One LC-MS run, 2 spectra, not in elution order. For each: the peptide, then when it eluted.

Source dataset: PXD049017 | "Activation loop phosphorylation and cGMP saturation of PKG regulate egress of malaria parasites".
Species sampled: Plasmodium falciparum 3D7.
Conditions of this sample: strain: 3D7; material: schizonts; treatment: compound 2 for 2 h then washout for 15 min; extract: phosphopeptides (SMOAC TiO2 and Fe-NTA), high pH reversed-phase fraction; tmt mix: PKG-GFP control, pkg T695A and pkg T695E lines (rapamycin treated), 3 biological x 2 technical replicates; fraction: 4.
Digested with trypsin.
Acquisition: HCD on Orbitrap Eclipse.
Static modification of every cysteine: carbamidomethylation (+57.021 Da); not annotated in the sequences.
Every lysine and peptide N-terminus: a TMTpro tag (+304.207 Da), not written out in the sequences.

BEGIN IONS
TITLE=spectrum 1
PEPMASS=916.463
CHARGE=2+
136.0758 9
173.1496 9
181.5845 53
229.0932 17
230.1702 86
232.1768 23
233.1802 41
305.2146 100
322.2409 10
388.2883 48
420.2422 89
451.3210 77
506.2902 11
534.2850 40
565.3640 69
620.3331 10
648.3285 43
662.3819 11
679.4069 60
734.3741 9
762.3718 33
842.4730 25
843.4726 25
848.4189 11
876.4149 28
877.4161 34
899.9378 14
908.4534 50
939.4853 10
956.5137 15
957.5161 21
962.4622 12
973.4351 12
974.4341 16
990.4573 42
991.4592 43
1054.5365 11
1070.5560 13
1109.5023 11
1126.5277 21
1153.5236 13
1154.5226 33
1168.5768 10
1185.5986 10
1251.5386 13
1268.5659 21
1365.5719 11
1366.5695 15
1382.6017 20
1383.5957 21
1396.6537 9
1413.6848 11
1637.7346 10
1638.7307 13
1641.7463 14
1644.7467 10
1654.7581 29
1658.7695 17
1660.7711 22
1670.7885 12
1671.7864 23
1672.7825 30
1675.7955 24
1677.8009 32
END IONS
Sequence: DNNNNNYNNK
Confidence: 99%
Alternatives: -
Annotation: y1 451.3210; y2 565.3640; y3 679.4069; y4 842.4730; y5 956.5137; y6 1070.5560; b1 420.2422; b2 534.2850; b3 648.3285; b4 762.3718; b5 876.4149; b6 990.4573; b7 1153.5236; y3-NH3 662.3819; y5-NH3 939.4853; b6-NH3 973.4351; a2 506.2902; a3 620.3331; a4 734.3741; a5 848.4189; a6 962.4622; imm Y 136.0758; cleaved tag 305.2146; y4 iso1 843.4726; b6 iso1 991.4592
Eluted at 27.2 min

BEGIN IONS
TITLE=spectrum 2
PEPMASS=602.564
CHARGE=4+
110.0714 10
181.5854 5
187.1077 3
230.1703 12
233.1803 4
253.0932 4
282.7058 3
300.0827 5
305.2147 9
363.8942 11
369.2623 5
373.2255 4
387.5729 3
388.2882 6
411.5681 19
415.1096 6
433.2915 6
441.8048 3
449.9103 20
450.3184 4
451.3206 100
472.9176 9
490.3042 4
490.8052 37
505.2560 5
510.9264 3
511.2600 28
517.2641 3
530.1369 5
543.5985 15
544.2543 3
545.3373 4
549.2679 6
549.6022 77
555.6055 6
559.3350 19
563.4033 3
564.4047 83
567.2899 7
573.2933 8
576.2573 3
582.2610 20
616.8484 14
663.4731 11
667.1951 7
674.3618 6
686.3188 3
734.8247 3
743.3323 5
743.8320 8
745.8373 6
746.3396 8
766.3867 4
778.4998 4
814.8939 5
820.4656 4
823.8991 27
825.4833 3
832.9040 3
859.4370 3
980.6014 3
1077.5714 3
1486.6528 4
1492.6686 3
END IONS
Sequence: KQDHDDS(ph)DDVLK
Confidence: 99%
Alternatives: -
Annotation: y1 451.3206; y2 564.4047; y2 2+ 282.7058; y3 663.4731; y4 778.4998; b1 2+ 369.2623; b2 2+ 433.2915; b3 980.6014; b3 2+ 490.8052; b4 2+ 559.3350; b4 3+ 373.2255; b5 2+ 616.8484; b5 3+ 411.5681; b6 2+ 674.3618; b6 3+ 449.9103; b9 3+ 582.2610; y7-H3PO4 1077.5714; b8-H3PO4 2+ 766.3867; b9-H3PO4 2+ 823.8991; internal DH 253.0932; imm H 110.0714; cleaved tag 305.2147
Eluted at 64.5 min